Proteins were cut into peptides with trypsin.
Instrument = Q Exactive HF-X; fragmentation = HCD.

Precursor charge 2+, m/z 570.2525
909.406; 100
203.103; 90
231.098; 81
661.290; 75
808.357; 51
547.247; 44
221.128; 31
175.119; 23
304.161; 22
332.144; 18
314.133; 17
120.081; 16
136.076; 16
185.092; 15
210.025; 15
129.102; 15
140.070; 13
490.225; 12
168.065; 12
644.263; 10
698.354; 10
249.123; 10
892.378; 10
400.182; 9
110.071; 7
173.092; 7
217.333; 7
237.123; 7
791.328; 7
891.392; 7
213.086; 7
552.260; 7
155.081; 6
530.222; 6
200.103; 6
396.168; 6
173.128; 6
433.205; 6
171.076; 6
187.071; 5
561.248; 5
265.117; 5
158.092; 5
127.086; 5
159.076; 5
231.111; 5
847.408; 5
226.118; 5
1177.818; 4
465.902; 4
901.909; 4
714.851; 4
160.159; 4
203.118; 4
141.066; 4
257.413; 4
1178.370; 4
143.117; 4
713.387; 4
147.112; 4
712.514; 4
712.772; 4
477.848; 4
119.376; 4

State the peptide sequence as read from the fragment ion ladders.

A neutral mass of 1138.490 Da follows from the precursor at m/z 570.2525 with charge 2+.

The y ladder begins at 19.018 (water plus a proton) and is read from the C-terminus:
y1 175.119: +156.101 = R
y2 304.161: +129.042 = E
y3 433.205: +129.044 = E
y4 490.225: +57.020 = G
y5 547.247: +57.022 = G
y6 661.290: +114.043 = N
y7 808.357: +147.067 = F
y8 909.406: +101.049 = T
Intact peptide (MH+) less the final y ion: 230.09 = a gap that could be E + T, or M + V

b ladder as read from the N-terminus, with a proton (1.007) as the base:
b2 231.098: +230.091 = a gap that could be E + T, or M + V
b3 332.144: +101.046 = T

Together the steps give (230.091 Da)TFNGGEER, with each open stretch written as its mass.

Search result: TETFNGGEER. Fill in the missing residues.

TE accounts for the 230.091 gap (calc. 230.090).
Peptide mass: 1138.489 Da (calculated).

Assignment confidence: high, 99%
Peak labels:
| m/z | ion |
|---|---|
| 175.119 | y1 |
| 304.161 | y2 |
| 433.205 | y3 |
| 490.225 | y4 |
| 547.247 | y5 |
| 661.290 | y6 |
| 808.357 | y7 |
| 909.406 | y8 |
| 231.098 | b2 |
| 332.144 | b3 |
| 158.092 | y1-NH3 |
| 530.222 | y5-NH3 |
| 644.263 | y6-NH3 |
| 791.328 | y7-NH3 |
| 396.168 | y7-NH3^2 |
| 891.392 | y8-H2O |
| 892.378 | y8-NH3 |
| 213.086 | b2-H2O |
| 314.133 | b3-H2O |
| 203.103 | a2 |
| 561.248 | p-H2O^2 |
| 159.076 | internal GE-CO |
| 187.071 | internal GE |
| 221.128 | internal TF-CO |
| 231.111 | internal TF-H2O |
| 249.123 | internal TF |
| 120.081 | Imm-F |